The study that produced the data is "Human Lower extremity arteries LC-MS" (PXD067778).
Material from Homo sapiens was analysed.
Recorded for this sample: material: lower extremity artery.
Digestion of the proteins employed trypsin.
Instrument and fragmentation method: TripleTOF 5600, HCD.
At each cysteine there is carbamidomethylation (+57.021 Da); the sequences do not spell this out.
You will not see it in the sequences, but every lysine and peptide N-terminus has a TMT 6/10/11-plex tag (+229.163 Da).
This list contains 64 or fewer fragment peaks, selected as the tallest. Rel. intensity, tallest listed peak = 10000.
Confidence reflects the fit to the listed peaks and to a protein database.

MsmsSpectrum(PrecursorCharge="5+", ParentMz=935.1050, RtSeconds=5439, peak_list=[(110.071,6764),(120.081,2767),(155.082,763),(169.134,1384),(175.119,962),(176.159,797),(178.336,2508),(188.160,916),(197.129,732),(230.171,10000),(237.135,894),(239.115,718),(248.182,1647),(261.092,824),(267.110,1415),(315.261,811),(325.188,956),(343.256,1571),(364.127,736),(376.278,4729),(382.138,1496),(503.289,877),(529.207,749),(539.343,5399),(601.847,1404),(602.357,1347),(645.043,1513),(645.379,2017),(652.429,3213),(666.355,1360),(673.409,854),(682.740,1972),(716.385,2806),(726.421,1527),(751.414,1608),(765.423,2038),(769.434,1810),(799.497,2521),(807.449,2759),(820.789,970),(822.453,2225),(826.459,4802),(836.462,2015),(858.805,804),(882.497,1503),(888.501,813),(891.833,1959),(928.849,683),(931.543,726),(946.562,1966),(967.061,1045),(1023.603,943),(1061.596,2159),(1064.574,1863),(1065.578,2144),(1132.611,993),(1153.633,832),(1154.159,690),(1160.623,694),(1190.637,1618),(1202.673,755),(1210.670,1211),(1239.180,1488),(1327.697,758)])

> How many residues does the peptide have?
Residue count: 32.

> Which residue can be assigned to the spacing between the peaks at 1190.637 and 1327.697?
Gap: 137.060 | Match: histidine (H) | Residue mass: 137.059

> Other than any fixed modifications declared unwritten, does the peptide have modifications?
The answer is no.

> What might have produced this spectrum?
LGSNDKEIMKELMENGPVQALMEVHEDFFLYK
Confidence: very high
Other candidates: none close

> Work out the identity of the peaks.
H immonium: 110.07
F immonium: 120.08
internal GP: 155.08
internal PV-CO: 169.13
internal PV: 197.13
tag ion: 230.17
internal VH: 237.14
internal HE-CO: 239.12
internal ME: 261.09
internal HE: 267.11
a1: 315.26
internal PVQ: 325.19
b1: 343.26
internal HED-H2O: 364.13
y1: 376.28
internal HED: 382.14
internal HEDF: 529.21
y2: 539.34
b7++: 601.85
b11+++: 645.04
b11+++ iso1: 645.38
y3: 652.43
b12+++: 682.74
b5: 716.39
b13+++: 726.42
b14+++: 769.43
y4: 799.50
b15+++: 807.45
b16+++: 826.46
b17+++: 858.81
b18+++: 891.83
y5: 946.56
b11++: 967.06
b12++: 1023.60
y6: 1061.60
y7: 1190.64
b15++: 1210.67
b16++: 1239.18
y8: 1327.70